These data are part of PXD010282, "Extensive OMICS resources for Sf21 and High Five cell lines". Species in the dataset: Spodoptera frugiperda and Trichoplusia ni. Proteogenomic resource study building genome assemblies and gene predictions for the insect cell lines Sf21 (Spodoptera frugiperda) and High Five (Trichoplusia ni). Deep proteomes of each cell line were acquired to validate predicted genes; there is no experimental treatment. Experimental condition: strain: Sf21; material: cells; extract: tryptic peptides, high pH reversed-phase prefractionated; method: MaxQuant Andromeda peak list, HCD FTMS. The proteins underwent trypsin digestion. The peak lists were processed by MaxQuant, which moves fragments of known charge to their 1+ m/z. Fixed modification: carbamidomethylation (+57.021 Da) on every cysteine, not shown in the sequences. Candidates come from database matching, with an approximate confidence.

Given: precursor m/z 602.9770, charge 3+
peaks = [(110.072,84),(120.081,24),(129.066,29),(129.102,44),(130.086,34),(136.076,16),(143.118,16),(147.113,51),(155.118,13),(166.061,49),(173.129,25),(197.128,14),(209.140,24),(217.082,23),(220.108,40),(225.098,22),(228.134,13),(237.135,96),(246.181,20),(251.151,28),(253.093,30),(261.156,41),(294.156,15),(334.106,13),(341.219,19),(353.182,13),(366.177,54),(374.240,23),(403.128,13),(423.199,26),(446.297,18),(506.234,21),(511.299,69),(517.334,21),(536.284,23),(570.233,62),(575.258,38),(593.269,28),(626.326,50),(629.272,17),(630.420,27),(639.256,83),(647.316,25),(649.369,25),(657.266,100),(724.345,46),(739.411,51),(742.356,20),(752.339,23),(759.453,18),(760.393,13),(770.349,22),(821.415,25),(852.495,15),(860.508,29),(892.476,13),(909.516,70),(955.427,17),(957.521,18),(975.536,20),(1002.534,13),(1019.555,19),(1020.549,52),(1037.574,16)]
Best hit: VHGEM(+15.99)SIQGLIDHLNK 99%
PTMs: oxidation on M5; Formula: C77H127N23O25S; Monoisotopic mass: 1805.9094 Da; Precursor mass error: -0.1 ppm; Neutral mass: 1805.909 Da
Ion assignments: {"110.072": "immonium H", "129.102": "y1-H2O", "130.086": "y1-NH3", "147.113": "y1", "209.140": "a2", "225.098": "internal DH-CO", "228.134": "internal LN", "237.135": "b2", "251.151": "internal HL", "253.093": "internal DH", "261.156": "y2", "294.156": "b3", "334.106": "internal GEM(+15.99)", "366.177": "internal IDH", "374.240": "y3", "423.199": "b4", "506.234": "b5-CH4SO", "511.299": "y4", "570.233": "b5", "593.269": "b6-CH4SO", "626.326": "y5", "629.272": "a6", "639.256": "b6-H2O", "657.266": "b6", "739.411": "y6", "742.356": "a7", "752.339": "b7-H2O", "770.349": "b7", "852.495": "y7", "909.516": "y8", "955.427": "b9", "1019.555": "y9-H2O", "1020.549": "y9-NH3", "1037.574": "y9"}